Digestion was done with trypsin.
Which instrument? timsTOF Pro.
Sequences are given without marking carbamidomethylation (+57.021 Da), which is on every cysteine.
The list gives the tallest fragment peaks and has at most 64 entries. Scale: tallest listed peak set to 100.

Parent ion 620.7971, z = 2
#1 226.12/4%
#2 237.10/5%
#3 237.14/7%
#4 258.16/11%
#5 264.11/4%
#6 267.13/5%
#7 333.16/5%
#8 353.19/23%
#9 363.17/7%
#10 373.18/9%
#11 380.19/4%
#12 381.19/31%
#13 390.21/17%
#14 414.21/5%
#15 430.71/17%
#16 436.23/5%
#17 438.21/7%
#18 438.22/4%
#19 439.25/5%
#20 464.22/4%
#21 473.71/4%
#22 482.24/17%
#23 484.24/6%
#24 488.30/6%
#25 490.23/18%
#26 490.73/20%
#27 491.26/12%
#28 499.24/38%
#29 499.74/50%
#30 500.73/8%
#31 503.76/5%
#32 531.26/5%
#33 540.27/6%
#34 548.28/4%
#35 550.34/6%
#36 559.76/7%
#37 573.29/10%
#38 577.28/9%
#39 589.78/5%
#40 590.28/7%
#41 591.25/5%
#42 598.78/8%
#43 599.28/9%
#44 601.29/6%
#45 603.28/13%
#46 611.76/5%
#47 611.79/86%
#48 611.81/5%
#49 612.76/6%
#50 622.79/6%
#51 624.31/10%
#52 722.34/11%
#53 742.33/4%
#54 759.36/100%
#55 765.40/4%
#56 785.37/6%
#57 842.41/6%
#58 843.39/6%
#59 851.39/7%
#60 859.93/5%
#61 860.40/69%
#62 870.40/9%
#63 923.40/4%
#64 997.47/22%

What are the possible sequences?
SGVHTHMTNTR - 99%

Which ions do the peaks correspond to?
y6 759.36, p-H2O++ 611.79, y7 860.40, y8++ 499.24, b4 381.19, a4 353.19, y8 997.47, y8-NH3++ 490.73, y8-H2O++ 490.23, y7++ 430.71, b5 482.24, y3 390.21, y4 491.26, y2-H2O 258.16, y3-NH3 373.18, y10++ 577.28, b4-H2O 363.17, b8 851.39, internal-VH 237.14, y7-NH3 843.39, y7-H2O 842.41, b6-H2O 601.29, y9-NH3++ 540.27, b3-H2O 226.12, b5-H2O 464.22, y6-NH3 742.33, y6++ 380.19

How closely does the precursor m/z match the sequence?
The error is +1.4 ppm, given a calculated m/z of 620.7962.

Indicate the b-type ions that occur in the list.
b4, b5 and b8.

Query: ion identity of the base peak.
m/z 759.36 corresponds to y6, i.e. the last 6 residues (HMTNTR), charge 1+.